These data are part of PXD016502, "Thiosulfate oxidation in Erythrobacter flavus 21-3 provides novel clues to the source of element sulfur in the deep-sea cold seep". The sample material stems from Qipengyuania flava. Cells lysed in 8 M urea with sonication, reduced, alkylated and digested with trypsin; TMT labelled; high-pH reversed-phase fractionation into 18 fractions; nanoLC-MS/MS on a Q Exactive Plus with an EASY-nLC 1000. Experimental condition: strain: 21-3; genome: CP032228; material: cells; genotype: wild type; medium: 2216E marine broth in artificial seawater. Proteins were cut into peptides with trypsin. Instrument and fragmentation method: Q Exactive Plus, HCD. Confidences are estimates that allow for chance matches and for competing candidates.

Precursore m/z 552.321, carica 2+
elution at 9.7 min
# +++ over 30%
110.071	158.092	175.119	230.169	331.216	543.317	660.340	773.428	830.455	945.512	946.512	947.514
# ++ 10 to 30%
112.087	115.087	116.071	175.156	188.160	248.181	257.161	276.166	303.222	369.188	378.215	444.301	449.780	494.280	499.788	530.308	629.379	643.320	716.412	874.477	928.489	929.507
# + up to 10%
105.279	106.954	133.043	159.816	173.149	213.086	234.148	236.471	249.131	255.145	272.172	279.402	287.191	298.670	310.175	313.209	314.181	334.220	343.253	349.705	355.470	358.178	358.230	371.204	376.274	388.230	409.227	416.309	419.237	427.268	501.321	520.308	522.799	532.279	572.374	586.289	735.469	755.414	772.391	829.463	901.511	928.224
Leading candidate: [+229.1629]-TIGAGSGGVR
How sure: 0.99
Modified residues: a TMT 6/10/11-plex tag on the N-terminus | Formula: C43[13C]4H83N14[15N]O15 | Theoretical neutral mass: 1102.6298 Da | Backbone bonds with an ion: 9 of 9 | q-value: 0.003 | Specificity: one end was not made by the enzyme | Residues the ladder does not order: none
Ion assignments: [(175.12, "y1 +R"), (388.23, "y4 +GGV"), (532.28, "y6 +GS"), (660.34, "y8 +GA"), (331.22, "b1 +[+229.1629]-T"), (444.30, "b2 +I"), (501.32, "b3 +G"), (629.38, "b5 +AG"), (716.41, "b6 +S"), (773.43, "b7 +G"), (830.46, "b8 +G"), (158.09, "y1-NH3"), (257.16, "y2-NH3"), (314.18, "y3-NH3"), (371.20, "y4-NH3"), (586.29, "y7-NH3"), (643.32, "y8-NH3"), (378.22, "y9-H2O++"), (755.41, "b7-H2O"), (303.22, "a1"), (416.31, "a2"), (543.32, "parent-H2O++"), (112.09, "imm. R-NH3"), (230.17, "tag ion")]